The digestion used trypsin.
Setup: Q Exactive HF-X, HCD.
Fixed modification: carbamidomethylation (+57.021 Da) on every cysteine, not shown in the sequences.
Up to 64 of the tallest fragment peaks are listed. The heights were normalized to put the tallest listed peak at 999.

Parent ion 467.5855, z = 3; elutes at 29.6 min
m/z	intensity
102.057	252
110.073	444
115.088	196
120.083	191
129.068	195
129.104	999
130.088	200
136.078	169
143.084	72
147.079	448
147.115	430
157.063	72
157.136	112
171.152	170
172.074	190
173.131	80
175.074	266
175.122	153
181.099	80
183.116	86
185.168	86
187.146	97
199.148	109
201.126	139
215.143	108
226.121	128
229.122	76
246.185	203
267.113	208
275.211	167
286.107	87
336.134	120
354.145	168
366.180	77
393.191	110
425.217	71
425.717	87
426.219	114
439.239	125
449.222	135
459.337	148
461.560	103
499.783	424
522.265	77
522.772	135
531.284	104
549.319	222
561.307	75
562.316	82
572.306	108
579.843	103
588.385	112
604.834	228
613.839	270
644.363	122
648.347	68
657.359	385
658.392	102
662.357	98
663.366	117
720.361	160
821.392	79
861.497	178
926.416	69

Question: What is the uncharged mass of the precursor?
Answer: 1399.735 Da, which is the difference m/z − 1.00728 multiplied by 3.

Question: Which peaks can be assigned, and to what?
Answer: imm(E) 102.057, imm(H) 110.073, y1-H2O 129.104, y1-NH3 130.088, a2 147.079, y1 147.115, b2-H2O 157.063, b2 175.074, y2 275.211, b3-H2O 286.107, internal EVH 366.180, y4 459.337, y8++ 499.783, y9++ 549.319, y5 588.385, y10-H2O++ 604.834, y10++ 613.839, y11-H2O++ 648.347, y11++ 657.359, y7 861.497

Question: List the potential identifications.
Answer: SSEVHCIEAIKK (99%)

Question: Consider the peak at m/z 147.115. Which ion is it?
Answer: Peak m/z 147.115 -> y1: the last residue (K), charge 1+.

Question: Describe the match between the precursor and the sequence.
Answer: The theoretical m/z is 467.5783, which gives an error of +15.5 ppm.